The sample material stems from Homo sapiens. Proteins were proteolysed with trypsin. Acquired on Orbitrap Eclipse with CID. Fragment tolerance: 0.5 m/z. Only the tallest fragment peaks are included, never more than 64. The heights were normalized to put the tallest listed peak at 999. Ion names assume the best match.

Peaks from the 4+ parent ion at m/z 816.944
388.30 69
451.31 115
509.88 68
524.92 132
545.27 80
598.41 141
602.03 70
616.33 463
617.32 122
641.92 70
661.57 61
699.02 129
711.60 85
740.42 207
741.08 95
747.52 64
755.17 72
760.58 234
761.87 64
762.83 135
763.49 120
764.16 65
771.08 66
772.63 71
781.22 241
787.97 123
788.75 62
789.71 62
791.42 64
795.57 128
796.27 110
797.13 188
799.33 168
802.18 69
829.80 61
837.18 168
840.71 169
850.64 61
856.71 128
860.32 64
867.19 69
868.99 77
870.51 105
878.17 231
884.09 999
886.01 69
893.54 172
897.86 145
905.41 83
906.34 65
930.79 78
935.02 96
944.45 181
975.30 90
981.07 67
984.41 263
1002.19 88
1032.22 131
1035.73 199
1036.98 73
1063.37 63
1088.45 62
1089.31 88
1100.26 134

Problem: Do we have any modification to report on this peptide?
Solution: Yes, the peptide bears a TMTpro tag on the N-terminus and a TMTpro tag on K19.

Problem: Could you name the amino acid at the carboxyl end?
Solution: Arginine (R)

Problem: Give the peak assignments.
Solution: 524.92 (y7++), 598.41 (y8++ or y6-H2O), 616.33 (y6), 617.32 (y6 iso1), 641.92 (y9++), 699.02 (y10++), 740.42 (b12++), 747.52 (b5), 763.49 (y11++), 797.13 (b13++), 837.18 (y12++), 870.51 (b14++), 893.54 (y13++), 905.41 (b7), 935.02 (b15++), 975.30 (y14++), 1032.22 (y15++), 1035.73 (b17++), 1100.26 (b18-H2O++)

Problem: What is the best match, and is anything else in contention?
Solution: (+304.21)-GGNTLTGLALNYIFENSFK(+304.21)PEAGSR
Probability correct: 99%

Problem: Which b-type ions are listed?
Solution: b5, b7, b12, b13, b14, b15 and b17.

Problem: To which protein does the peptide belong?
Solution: Collagen alpha-1(XIV) chain (COL14A1, Q05707), residues 232 to 256.

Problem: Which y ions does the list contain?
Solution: y6, y7, y9, y10, y11, y12, y13, y14 and y15.